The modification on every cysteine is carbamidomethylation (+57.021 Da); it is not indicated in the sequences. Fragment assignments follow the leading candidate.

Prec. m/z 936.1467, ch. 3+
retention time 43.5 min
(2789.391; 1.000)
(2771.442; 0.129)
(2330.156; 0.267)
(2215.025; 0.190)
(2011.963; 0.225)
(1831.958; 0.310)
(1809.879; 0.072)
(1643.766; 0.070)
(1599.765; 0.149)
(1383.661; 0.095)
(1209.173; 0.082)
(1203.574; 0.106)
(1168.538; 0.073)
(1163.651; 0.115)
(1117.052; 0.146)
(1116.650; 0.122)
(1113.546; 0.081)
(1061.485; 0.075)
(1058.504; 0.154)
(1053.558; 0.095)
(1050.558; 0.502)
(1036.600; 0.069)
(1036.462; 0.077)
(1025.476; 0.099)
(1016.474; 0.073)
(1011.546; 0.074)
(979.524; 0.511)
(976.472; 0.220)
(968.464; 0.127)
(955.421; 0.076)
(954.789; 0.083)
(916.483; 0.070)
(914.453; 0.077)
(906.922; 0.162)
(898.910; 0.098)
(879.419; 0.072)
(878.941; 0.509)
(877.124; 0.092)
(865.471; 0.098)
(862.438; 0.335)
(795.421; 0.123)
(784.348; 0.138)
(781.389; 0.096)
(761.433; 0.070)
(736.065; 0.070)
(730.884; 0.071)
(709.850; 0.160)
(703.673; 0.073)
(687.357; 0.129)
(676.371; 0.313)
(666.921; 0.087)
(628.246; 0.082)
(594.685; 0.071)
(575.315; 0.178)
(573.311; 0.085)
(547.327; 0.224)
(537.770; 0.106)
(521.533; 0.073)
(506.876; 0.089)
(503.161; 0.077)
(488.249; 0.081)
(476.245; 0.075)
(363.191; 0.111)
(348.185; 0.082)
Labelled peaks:
| m/z | ion |
|---|---|
| 476.245 | b4 |
| 547.327 | y5-H2O |
| 573.311 | y11-H2O++ |
| 575.315 | b5 |
| 676.371 | b6 |
| 862.438 | b8 |
| 865.471 | y8 |
| 976.472 | b9 |
| 979.524 | y9 |
| 1050.558 | y10 |
| 1163.651 | y11 |
| 1383.661 | b13-H2O |
| 1643.766 | b15 |
| 1809.879 | b17-H2O |
| 2215.025 | y21-NH3 |
Best hit: LSQFVTGENPEAQQNIANATQSFIAK (fairly confident)
Modified residues: none
Formula: C122H192N34O42
Explained intensity: 32%
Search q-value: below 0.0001
From protein: Major facilitator superfamily MFS_1 (Fjoh_1355, A5FK86)
Measured neutral mass: 2805.418 Da

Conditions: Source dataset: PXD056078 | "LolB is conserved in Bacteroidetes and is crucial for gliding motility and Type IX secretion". Sample: Flavobacterium johnsoniae. Digest: trypsin. For these measurements the instrument was timsTOF Pro.